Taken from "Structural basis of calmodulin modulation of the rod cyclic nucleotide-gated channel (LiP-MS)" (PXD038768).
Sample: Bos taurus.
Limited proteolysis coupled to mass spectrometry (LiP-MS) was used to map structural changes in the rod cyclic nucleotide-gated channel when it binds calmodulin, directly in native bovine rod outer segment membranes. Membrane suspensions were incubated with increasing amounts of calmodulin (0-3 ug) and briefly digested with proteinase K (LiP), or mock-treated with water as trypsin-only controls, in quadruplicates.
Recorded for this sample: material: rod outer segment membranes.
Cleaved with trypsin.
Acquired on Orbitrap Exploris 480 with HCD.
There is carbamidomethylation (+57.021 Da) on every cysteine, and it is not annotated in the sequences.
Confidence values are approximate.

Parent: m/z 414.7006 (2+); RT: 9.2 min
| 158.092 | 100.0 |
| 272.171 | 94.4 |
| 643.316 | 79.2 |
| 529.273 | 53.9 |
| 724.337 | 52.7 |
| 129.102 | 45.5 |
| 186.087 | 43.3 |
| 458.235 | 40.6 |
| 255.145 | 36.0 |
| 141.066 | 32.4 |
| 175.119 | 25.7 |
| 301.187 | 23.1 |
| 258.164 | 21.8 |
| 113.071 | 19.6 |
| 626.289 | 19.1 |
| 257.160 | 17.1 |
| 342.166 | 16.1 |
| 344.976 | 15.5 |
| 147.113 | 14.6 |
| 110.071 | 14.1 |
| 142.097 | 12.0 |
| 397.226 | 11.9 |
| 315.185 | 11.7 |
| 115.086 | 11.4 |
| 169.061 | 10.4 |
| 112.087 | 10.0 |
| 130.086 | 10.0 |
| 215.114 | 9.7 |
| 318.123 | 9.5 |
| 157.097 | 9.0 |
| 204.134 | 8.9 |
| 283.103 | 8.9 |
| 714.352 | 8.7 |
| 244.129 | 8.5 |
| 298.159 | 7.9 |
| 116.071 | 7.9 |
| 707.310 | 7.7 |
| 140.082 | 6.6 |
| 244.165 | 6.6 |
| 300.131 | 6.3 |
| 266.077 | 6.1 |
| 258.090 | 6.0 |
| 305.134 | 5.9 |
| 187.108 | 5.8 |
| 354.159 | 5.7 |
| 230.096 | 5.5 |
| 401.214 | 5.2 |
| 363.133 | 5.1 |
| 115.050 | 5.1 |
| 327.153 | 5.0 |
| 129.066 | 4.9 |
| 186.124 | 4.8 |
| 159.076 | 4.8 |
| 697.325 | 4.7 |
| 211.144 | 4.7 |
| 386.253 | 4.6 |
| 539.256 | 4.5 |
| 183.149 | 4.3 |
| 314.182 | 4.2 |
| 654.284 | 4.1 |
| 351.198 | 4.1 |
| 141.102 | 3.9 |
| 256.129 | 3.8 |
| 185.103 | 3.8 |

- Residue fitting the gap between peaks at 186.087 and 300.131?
  Here the gap is 114.044, a match for asparagine (N) with its residue mass of 114.043.

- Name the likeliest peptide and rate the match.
  NANAGEPR
Assignment confidence: near certain

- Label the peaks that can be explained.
  imm R-NH3 (112.087) | AG internal (129.066) | a2 (158.092) | b2-NH3 (169.061) | y1 (175.119) | b2 (186.087) | y2-NH3 (255.145) | y2 (272.171) | b3-NH3 (283.103) | b3 (300.131) | y3 (401.214) | y4 (458.235) | y5 (529.273) | y6-NH3 (626.289) | y6 (643.316) | b7 (654.284) | y7-NH3 (697.325) | y7 (714.352)

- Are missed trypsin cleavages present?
  No site was missed.